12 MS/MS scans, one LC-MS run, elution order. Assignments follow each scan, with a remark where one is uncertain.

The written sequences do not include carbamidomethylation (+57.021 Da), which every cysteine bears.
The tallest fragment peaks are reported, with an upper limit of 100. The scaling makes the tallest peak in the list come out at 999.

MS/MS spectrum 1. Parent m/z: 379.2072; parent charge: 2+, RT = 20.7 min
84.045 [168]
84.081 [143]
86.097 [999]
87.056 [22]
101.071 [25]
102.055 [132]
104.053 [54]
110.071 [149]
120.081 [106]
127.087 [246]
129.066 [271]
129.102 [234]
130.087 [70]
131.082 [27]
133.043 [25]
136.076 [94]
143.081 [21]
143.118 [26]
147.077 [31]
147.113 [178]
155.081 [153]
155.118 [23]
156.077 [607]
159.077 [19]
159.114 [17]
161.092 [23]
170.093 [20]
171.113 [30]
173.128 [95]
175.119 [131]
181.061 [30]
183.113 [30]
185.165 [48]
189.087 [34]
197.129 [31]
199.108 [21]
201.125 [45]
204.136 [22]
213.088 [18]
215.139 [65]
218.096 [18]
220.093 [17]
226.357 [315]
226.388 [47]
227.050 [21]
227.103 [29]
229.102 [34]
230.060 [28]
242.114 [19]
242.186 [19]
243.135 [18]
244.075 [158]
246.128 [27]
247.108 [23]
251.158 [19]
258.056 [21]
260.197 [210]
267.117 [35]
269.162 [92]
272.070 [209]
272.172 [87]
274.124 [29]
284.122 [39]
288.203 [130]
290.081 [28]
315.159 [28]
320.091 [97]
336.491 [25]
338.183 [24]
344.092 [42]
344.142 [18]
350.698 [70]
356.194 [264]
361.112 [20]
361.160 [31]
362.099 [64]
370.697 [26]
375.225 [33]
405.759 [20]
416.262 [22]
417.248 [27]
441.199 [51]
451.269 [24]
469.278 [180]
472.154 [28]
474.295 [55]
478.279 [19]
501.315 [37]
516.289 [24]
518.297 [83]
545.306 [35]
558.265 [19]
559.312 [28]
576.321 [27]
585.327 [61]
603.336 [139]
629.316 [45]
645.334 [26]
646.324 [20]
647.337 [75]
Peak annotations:
147.113  y1 +K
260.197  y2 +I
375.225  y3 +D
474.295  y4 +V
603.336  y5 +E
350.698  y6^2 +P
155.081  b2 +GP
284.122  b3 +E
129.102  y1-18
130.087  y1-17
242.186  y2-18
585.327  y5-18
127.087  a2
370.697  parent-17^2
441.199  PEVD internal
84.045  immonium E-18
84.081  immonium K-17
86.097  immonium L/I
102.055  immonium E
Sequence: GPEVDIK - 50%; alternatively GPEVDLK - 50%
The sequence fits with Ile and with Leu.

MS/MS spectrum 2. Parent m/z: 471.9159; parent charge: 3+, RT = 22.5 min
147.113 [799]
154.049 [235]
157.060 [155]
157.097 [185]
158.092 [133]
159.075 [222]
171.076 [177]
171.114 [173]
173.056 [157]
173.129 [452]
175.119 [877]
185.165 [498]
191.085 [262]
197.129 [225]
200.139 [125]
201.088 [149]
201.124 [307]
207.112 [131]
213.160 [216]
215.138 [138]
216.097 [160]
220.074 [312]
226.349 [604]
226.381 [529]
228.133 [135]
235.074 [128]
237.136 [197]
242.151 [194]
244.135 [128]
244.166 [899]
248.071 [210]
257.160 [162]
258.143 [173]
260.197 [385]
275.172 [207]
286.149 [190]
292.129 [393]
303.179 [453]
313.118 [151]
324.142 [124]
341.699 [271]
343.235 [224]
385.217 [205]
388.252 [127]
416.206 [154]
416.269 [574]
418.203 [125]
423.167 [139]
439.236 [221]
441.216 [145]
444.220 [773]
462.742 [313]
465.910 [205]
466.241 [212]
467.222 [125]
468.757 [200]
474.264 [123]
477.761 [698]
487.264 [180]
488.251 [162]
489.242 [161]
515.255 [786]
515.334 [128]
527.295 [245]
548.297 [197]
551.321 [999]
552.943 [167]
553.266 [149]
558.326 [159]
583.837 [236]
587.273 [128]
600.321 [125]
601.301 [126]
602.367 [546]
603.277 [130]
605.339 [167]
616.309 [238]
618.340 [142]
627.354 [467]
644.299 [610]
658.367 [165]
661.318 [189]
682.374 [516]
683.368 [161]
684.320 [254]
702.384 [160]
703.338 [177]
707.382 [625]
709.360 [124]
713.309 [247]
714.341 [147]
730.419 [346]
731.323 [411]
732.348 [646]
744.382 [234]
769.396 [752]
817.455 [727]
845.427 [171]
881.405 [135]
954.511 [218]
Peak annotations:
175.119  y1 +R
303.179  y2 +Q
515.334  y4 +VL
602.367  y5 +S
730.419  y6 +Q
817.455  y7 +S
954.511  y8 +H
477.761  y8^2
527.295  y9^2 +V
583.837  y10^2 +L
627.354  y11^2 +S
248.071  b2 +CS
684.320  b6
158.092  y1-17
286.149  y2-17
468.757  y8-18^2
220.074  a2
465.910  parent-18^3
466.241  parent-17^3
Sequence: CSLVHSQSVLQR - 99%

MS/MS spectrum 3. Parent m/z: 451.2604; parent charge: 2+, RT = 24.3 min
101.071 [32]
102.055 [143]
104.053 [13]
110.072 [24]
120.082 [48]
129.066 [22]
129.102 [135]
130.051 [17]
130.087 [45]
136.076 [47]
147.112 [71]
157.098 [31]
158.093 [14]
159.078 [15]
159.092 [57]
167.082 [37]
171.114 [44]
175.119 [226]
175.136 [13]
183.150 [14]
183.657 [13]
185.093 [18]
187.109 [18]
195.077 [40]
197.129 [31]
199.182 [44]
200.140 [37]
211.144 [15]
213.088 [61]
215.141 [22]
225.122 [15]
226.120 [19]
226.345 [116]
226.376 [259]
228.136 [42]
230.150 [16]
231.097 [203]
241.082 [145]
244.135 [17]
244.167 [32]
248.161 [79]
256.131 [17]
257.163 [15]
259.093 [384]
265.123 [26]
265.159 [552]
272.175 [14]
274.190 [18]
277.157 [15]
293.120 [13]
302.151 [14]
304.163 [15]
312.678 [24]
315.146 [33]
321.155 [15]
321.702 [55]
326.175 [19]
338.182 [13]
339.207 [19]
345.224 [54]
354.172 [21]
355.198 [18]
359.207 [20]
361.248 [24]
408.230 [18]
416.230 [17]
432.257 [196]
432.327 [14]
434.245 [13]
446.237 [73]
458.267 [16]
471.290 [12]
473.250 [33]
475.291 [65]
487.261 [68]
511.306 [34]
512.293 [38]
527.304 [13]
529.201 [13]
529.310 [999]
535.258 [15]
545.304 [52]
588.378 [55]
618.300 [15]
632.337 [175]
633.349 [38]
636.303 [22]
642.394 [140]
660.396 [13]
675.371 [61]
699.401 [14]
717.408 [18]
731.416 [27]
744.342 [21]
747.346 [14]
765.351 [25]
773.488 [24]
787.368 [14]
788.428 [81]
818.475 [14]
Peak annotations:
175.119  y1 +R
359.207  y3 +PS
446.237  y4 +S
545.304  y5 +V
632.337  y6 +S
731.416  y7 +V
788.428  y8 +G
171.114  b2 +LG
158.093  y1-17
527.304  y5-18
339.207  b4-18
Sequence: LGVSVSPSR - 90%

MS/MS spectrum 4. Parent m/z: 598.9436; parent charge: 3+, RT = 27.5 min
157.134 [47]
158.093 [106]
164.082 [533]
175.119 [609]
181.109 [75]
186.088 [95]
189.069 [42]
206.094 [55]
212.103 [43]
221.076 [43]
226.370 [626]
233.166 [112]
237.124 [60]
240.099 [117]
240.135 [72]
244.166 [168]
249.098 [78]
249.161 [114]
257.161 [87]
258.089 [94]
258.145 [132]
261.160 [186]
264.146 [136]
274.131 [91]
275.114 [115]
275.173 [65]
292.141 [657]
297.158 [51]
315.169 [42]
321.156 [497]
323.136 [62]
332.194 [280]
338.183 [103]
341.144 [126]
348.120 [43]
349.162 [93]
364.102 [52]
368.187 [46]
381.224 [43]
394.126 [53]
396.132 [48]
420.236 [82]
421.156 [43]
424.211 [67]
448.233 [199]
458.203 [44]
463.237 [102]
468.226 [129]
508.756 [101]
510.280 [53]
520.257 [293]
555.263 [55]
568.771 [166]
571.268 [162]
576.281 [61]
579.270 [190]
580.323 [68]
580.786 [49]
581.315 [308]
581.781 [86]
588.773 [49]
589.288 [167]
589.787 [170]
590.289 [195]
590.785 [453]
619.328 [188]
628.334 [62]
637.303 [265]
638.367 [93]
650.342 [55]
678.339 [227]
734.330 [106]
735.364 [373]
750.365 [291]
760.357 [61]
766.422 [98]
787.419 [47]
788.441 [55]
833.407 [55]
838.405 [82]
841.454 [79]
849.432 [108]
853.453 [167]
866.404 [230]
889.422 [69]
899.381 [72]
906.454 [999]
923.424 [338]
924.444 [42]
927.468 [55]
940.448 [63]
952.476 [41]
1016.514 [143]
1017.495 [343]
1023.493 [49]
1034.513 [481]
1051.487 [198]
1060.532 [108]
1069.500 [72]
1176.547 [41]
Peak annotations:
244.166  y2 +PK
381.224  y3 +H
638.367  y6 +SGL
766.422  y8 +GA
853.453  y9 +S
1016.514  y10 +Y
508.756  y10^2
1176.547  y11 +C
588.773  y11^2
637.303  y12^2 +P
760.357  y14-18^2
240.099  b2-18
341.144  b3-18
Sequence: EQTYPCYSGASGLHPK - 90%

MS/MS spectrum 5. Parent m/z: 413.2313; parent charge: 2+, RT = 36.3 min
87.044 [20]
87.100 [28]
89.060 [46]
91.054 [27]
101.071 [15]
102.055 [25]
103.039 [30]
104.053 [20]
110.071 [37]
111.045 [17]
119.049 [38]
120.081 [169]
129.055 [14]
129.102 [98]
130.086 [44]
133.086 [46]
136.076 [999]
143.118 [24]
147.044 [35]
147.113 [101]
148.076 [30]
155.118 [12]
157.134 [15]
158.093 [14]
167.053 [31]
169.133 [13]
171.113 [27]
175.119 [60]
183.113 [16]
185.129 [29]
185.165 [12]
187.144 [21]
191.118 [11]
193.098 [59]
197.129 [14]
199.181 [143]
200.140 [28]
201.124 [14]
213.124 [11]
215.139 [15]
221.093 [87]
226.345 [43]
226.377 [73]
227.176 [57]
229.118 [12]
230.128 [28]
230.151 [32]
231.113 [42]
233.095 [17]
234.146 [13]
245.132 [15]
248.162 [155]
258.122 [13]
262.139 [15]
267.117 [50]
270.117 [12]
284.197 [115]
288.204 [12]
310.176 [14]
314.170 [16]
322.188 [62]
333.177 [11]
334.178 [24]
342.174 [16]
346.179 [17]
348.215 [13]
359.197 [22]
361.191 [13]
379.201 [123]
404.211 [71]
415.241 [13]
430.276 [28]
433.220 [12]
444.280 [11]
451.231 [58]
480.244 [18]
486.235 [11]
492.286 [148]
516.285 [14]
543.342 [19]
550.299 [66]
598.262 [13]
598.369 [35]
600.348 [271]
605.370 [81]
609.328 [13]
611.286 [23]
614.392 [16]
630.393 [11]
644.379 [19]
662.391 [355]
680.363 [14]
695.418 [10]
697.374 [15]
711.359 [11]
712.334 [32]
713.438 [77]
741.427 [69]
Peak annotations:
147.113  y1 +K
248.162  y2 +T
379.201  y3 +M
492.286  y4 +L
605.370  y5 +I
662.391  y6 +G
221.093  b2 +YG
334.178  b3 +I
129.102  y1-18
130.086  y1-17
230.151  y2-18
361.191  y3-18
644.379  y6-18
193.098  a2
143.118  GI-28 internal
171.113  GI internal
199.181  IL-28 internal
227.176  IL internal
233.095  MT internal
245.132  LM internal
284.197  GIL internal
346.179  LMT internal
415.241  GILM internal
104.053  immonium M
136.076  immonium Y
Sequence: YGILMTK - 99%

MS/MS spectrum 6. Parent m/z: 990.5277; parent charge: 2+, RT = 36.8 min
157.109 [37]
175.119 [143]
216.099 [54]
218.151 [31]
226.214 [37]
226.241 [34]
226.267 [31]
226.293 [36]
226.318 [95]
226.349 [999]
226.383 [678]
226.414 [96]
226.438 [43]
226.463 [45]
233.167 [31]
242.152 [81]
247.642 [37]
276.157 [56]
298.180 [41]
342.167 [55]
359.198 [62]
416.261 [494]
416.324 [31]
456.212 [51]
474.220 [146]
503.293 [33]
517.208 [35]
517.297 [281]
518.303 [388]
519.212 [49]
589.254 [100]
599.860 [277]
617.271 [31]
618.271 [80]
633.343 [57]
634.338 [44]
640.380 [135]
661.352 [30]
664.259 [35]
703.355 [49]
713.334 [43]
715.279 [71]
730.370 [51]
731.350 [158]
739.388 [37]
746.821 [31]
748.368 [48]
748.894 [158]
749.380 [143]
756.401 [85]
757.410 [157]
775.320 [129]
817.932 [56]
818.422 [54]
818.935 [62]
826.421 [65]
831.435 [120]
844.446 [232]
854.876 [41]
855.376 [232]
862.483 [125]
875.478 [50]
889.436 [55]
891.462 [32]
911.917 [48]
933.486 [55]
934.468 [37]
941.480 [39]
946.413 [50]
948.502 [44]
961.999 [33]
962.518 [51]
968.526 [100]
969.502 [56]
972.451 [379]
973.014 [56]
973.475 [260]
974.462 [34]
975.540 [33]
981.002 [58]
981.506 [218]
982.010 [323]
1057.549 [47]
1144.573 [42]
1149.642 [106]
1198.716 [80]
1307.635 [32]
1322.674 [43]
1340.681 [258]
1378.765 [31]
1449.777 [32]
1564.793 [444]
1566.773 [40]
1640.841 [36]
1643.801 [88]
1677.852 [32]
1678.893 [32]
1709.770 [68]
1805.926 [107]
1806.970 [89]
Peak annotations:
175.119  y1 +R
416.261  y3 +LQ
730.370  y6 +QAD
831.435  y7 +T
1144.573  y10 +SPE
1340.681  y12 +PV
748.894  y13^2 +R
242.152  b2 +LQ
640.380  b5 +LER
1149.642  b10
1449.777  b13 +TQA
1564.793  b14 +D
1677.852  b15 +L
1805.926  b16 +Q
157.109  y1-18
1322.674  y12-18
981.506  parent-18^2
982.010  parent-17^2
456.212  PETQ internal
Sequence: LQLERPVSPETQADLQR - 99%

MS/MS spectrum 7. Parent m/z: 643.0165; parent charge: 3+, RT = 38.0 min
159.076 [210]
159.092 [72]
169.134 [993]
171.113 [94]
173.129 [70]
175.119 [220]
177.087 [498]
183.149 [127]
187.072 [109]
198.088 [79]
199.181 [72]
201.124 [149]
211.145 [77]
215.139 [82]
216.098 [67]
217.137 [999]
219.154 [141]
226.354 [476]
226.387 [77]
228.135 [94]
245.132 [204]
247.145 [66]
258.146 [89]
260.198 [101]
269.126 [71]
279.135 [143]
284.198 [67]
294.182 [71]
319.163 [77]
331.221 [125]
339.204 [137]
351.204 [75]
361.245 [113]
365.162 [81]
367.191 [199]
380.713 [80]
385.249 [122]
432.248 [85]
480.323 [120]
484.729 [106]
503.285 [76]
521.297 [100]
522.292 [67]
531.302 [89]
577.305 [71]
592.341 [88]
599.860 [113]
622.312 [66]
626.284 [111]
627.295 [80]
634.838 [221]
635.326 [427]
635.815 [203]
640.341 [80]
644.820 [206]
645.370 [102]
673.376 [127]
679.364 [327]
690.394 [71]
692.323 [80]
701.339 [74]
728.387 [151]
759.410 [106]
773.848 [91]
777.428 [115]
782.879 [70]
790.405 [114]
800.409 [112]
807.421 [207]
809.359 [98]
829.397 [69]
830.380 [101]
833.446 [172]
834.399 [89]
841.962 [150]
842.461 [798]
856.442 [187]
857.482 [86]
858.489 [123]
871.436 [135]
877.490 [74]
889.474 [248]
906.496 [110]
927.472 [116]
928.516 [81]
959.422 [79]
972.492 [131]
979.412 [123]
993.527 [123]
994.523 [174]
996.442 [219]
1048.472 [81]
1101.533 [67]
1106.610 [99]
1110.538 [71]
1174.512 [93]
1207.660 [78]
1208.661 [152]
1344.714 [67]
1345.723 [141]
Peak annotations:
521.297  y5
592.341  y6 +A
679.364  y7 +S
807.421  y8 +Q
906.496  y9 +V
993.527  y10 +S
1106.610  y11 +L
1207.660  y12 +T
1344.714  y13 +H
841.962  y16^2 +PIQ
245.132  b2 +IM
503.285  y5-18
790.405  y8-17
889.474  y9-17
728.387  y14-17^2
833.446  y16-17^2
217.137  a2
339.204  PIQ internal
690.394  PIQHTL internal
Sequence: IMPIQHTLSVQSASSTVK - 99%

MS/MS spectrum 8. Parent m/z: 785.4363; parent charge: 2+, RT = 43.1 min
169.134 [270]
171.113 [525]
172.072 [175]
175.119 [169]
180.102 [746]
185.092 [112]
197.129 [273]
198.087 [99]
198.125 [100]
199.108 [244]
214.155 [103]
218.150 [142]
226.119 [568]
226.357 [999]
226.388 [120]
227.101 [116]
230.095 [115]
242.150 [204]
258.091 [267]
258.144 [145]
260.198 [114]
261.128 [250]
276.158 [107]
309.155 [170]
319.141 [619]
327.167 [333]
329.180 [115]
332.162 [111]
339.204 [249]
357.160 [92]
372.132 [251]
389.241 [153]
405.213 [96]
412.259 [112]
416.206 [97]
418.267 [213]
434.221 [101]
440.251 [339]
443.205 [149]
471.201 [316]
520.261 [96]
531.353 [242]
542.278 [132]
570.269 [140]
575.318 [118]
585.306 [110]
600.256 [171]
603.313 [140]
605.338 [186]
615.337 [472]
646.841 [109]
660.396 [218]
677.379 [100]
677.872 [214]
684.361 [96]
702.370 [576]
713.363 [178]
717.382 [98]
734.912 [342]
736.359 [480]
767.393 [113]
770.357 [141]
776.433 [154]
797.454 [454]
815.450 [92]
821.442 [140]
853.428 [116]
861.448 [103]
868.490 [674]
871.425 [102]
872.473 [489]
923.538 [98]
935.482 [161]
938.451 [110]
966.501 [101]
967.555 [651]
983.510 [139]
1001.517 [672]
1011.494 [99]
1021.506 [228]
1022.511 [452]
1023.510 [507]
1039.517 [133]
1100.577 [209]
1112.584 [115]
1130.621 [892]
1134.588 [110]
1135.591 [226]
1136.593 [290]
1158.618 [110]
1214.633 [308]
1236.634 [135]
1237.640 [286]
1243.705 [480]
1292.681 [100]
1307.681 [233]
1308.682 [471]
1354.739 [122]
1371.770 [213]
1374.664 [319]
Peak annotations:
260.198  y2 +IK
418.267  y4 +GT
531.353  y5 +I
660.396  y6 +E
797.454  y7 +H
868.490  y8 +A
967.555  y9 +V
1130.621  y10 +Y
1243.705  y11 +L
1371.770  y12 +Q
734.912  y13^2 +P
199.108  b2 +TP
327.167  b3 +Q
440.251  b4 +L
603.313  b5 +Y
1039.517  b9
520.261  b9^2
1354.739  y12-17
677.379  y12-18^2
677.872  y12-17^2
309.155  b3-18
585.306  b5-18
1021.506  b9-18
1134.588  b10-18
1135.591  b10-17
1292.681  b12-18
646.841  b12-18^2
171.113  a2
412.259  a4
575.318  a5
776.433  parent-18^2
339.204  PQL internal
405.213  QLY internal
1136.593  b10-17 M+1
Sequence: TPQLYVAHEIGTIK - 99%

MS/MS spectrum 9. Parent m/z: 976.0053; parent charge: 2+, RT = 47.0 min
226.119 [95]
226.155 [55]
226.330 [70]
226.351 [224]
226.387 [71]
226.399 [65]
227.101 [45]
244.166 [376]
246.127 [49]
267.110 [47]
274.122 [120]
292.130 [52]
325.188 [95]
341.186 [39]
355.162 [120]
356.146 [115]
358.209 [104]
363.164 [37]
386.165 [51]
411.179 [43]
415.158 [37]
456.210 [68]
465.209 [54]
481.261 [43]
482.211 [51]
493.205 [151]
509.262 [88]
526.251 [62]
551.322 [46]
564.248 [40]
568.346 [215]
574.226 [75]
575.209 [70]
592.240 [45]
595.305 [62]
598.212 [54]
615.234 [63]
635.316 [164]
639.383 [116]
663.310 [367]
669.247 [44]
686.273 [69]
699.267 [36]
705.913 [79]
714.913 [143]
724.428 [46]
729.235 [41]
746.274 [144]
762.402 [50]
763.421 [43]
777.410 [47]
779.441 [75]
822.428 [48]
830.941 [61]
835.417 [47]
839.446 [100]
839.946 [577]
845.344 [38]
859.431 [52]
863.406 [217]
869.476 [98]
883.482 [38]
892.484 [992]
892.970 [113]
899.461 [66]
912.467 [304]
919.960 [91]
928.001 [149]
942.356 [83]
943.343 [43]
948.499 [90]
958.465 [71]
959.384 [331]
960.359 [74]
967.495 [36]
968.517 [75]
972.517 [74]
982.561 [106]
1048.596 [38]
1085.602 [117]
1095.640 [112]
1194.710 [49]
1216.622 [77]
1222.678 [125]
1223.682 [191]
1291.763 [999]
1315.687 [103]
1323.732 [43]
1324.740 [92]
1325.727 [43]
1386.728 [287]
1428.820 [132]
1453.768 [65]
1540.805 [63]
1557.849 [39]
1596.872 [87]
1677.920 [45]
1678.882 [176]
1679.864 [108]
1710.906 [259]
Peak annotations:
762.402  y7
899.461  y8 +H
1222.678  y11 +PLL
1323.732  y12 +T
839.446  y15^2 +PQE
274.122  b2 +IC
595.305  b10^2
830.941  y15-17^2
482.211  b4-17
246.127  a2
967.495  parent-17^2
Sequence: ICPQETPLLHSLTQEGK - 90%

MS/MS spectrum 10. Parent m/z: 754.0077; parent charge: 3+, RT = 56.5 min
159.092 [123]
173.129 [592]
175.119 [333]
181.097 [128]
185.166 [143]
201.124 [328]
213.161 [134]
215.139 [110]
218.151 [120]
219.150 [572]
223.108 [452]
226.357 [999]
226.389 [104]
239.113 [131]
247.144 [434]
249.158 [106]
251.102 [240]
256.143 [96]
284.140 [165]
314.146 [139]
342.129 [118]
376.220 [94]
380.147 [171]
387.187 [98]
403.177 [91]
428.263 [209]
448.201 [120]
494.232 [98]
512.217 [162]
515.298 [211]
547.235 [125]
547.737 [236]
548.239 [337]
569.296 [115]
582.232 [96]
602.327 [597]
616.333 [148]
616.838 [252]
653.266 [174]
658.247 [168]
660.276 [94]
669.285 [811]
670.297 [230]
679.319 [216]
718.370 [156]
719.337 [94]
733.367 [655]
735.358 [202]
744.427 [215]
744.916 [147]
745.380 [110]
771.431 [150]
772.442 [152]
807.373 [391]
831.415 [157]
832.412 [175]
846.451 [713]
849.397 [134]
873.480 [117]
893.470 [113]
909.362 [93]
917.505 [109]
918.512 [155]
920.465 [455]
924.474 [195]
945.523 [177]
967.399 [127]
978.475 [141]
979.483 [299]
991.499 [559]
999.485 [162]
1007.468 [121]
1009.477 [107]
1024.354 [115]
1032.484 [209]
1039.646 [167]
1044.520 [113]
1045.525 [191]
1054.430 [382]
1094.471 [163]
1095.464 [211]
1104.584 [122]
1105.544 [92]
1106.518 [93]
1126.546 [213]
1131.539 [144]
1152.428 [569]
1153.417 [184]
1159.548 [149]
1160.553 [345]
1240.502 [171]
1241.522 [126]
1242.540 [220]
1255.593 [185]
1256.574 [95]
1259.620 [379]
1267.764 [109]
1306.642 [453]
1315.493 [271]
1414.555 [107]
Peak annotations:
175.119  y1 +R
428.263  y4 +PVG
515.298  y5 +S
602.327  y6 +S
733.367  y7 +M
846.451  y8 +L
945.523  y9 +V
1152.428  b11
1315.493  b12 +Y
1414.555  b13 +V
314.146  b3-18
Sequence: APYTCGGDSDQYVLMSSPVGR - 90%
Probably co-isolated: GLPWSCSADEVMR, 2+, precursor 754.33. Ions: y7 807.373, y8 967.399, y9 1054.430, y10 1240.502

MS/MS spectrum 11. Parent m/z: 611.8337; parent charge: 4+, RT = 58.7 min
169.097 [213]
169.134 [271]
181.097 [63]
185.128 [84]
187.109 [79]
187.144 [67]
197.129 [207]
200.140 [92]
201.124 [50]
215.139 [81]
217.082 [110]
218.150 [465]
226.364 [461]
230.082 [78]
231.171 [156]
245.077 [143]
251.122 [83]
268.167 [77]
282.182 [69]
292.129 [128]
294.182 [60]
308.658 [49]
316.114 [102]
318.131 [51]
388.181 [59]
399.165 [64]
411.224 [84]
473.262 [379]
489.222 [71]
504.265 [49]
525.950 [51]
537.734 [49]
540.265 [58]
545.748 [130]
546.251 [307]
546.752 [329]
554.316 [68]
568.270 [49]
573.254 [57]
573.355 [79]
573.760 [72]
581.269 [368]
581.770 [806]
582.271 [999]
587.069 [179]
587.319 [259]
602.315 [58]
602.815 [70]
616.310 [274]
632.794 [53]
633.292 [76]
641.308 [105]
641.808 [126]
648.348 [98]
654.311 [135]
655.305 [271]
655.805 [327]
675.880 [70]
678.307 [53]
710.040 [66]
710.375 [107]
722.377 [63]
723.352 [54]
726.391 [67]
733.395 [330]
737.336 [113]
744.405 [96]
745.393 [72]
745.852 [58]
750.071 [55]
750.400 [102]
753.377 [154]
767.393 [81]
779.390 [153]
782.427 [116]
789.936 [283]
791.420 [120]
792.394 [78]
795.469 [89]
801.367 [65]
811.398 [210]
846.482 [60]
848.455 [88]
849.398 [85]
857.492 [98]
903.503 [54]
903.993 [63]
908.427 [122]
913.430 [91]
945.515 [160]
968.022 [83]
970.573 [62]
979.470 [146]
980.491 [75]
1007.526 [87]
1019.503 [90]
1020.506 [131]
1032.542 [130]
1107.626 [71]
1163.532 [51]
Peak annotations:
218.150  y2 +AK
616.310  y5 +PWD
308.658  y5^2
744.405  y6 +K
857.492  y7 +L
970.573  y8 +L
1107.626  y9 +H
554.316  y9^2
675.880  y11^2 +DK
733.395  y12^2 +D
789.936  y13^2 +L
846.482  y14^2 +L
903.503  y15^2 +N
968.022  y16^2 +E
1032.542  y17^2 +E
726.391  y18^3 +I
750.071  y19^3 +A
782.427  y20^3 +P
587.069  y20^4
197.129  b2 +VP
268.167  b3 +A
753.377  b7
200.140  y2-18
201.124  y2-17
848.455  b8-18
169.134  a2
282.182  PAI internal
399.165  PWD internal
411.224  PAIE internal
540.265  PAIEE internal
654.311  PAIEEN internal
587.319  y20^4 M+1
750.400  y19^3 M+1
Sequence: VPAIEENLLDDKHLLKPWDAK - 99%

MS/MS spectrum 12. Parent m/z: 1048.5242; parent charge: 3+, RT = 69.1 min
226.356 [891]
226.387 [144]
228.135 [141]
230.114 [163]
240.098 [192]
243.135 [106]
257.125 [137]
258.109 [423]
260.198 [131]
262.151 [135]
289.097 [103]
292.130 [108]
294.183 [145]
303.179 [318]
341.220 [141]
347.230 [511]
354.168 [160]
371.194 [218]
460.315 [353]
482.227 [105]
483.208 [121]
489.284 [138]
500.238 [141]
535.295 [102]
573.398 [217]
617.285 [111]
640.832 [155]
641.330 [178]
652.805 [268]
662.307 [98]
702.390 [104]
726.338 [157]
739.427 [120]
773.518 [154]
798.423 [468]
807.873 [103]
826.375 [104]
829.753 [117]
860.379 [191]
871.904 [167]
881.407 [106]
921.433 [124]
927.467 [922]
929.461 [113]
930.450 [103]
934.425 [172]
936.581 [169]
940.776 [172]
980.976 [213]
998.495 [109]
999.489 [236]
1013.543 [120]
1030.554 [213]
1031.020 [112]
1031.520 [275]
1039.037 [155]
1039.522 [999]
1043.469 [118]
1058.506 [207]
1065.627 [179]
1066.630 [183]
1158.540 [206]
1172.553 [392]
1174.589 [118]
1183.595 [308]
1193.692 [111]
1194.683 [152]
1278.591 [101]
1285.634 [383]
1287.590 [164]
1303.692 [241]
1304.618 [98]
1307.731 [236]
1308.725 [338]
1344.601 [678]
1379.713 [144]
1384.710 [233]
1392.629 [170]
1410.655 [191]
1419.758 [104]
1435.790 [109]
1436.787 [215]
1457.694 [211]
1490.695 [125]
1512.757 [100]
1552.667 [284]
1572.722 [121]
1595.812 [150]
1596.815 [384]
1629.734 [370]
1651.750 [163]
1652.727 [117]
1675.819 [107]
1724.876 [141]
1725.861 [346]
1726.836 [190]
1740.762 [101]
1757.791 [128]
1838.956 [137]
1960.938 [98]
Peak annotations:
262.151  y2 +SR
489.284  y4 +QV
739.427  y6 +HI
1031.520  y8 +YE
1278.591  y10 +SC
1392.629  y11 +N
1552.667  y12 +C
1651.750  y13 +V
826.375  y13^2
1960.938  y16 +PVL
980.976  y16^2
1304.618  y21^2
1410.655  y23^2 +PD
940.776  y23^3
1183.595  b10
1379.713  b12 +PV
Sequence: LPIPDQQLYDPVLVCNSCYEHIQVSR - 90%
Probably co-isolated: QEIECQNQEYSLLLSIK, 2+, precursor 1048.03. Ions: b2 258.109, y2 260.198, y3 347.230, b3 371.194, y4 460.315, b4 500.238, y5 573.398, y7 773.518, y8 936.581, y9 1065.627, y11 1307.731, y12 1435.790, y13 1595.812

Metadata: Source organism: Homo sapiens. Pan-14-3-3 antibody immunoprecipitation from 1 mg lysate on protein A/G magnetic beads, on-bead trypsin digestion, C18 desalting; nanoLC C18 50 cm, 68 min gradient, Orbitrap Exploris 480, DDA HCD positive mode. Recorded for this sample: strain: MCF7; material: cells; extract: pan-14-3-3 immunoprecipitation. Proteins were subjected to digestion with trypsin. The mass spectrometer used was Orbitrap Exploris 480, with HCD as the fragmentation method.